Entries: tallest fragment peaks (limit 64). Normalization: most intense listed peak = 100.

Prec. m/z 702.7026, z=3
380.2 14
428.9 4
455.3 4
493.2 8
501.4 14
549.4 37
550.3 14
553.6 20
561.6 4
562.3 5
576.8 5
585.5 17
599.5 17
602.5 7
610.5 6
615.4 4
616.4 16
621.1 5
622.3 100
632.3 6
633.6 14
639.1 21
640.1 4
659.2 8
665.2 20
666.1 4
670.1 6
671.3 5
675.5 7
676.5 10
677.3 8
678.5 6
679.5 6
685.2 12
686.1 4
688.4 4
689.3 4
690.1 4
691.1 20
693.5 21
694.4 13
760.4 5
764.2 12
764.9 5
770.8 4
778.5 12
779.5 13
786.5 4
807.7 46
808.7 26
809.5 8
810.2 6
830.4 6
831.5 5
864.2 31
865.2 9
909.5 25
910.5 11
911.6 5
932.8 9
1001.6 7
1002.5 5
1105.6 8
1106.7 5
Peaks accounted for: 380.2 b3, 455.3 y7 2+, 501.4 b9 2+, 549.4 y4, 550.3 y4 isotope, 553.6 y9 2+, 599.5 b11 2+, 610.5 y10 2+, 622.3 y16 3+, 639.1 y11 2+, 665.2 b12 2+ or y17 3+, 675.5 b6-H2O, 693.5 b6, 760.4 y6-H2O, 764.2 y13 2+, 778.5 y6, 779.5 b14 2+, 807.7 y14 2+, 830.4 b7, 864.2 y15 2+, 909.5 y7, 910.5 y7 isotope, 932.8 y16 2+, 1001.6 b9, 1002.5 b9 isotope, 1105.6 y9, 1106.7 y9 isotope
Sequence: LEHLSLHGNPVMTKPNYR
Conf.: 0.99
Runners-up: nothing close
Modifications: none
Molecular formula: C93H148N28O26S
Monoisotopic mass: 2105.0840 Da
Mass error: +0.9 ppm
Cleavages seen: 11 of 17
Precursor neutral mass: 2105.086 Da
Order not shown by the fragments: L1-E2, P10-V11, T13-K14, P15-R18

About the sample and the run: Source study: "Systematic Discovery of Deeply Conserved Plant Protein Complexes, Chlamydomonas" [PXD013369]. Organism: Chlamydomonas reinhardtii. Sample conditions: run type: fraction series; strain: UTEX 2337 (cell wall-less); material: whole cells; extract: nuclear extract (CelLytic PN kit); method: size exclusion fractionation (BioSep-SEC-s4000), Orbitrap Fusion; fraction: 27. Cleavage enzyme: trypsin. Fragment masses are of low resolution, good to about 0.5 m/z.